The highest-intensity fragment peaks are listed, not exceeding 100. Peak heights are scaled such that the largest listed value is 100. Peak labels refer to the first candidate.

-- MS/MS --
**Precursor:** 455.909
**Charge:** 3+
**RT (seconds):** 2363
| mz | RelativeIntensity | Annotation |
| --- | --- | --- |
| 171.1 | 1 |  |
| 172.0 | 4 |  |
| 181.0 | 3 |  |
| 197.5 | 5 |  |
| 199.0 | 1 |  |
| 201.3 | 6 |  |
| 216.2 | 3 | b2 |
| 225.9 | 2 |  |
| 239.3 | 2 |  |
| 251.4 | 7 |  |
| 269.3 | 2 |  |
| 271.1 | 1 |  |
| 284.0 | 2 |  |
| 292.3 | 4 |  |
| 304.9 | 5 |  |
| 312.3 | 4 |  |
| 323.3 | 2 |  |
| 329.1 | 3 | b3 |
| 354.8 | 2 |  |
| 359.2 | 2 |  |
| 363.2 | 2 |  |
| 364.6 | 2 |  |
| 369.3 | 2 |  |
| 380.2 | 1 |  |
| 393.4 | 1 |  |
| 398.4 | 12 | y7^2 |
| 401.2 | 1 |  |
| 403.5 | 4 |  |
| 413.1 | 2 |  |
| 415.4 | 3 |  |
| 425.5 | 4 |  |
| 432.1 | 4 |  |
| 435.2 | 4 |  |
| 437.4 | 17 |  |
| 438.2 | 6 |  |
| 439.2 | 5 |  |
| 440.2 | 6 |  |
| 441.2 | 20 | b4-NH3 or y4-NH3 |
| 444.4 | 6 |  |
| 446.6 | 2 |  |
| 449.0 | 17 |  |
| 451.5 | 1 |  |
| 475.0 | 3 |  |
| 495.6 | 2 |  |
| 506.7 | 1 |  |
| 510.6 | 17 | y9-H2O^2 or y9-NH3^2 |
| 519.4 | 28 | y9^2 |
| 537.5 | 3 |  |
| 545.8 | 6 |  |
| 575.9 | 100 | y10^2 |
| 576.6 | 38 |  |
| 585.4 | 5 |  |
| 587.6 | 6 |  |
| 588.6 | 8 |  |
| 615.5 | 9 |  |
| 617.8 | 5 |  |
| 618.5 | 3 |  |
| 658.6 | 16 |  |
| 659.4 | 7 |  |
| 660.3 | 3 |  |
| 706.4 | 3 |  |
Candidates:
1) TNIELHAEVRPS - almost certain, 98%
Modified residues: none; Matched intensity: 41%

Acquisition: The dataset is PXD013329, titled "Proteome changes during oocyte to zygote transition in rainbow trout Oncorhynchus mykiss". The sample was taken from Oncorhynchus mykiss. Experimental condition: material: egg; extract: 1% SDS lysate, in-gel trypsin digest. Digest: trypsin. Mass spectrometer LTQ Orbitrap Elite, fragmentation CID. MS2 resolution: low (0.5 m/z tolerance).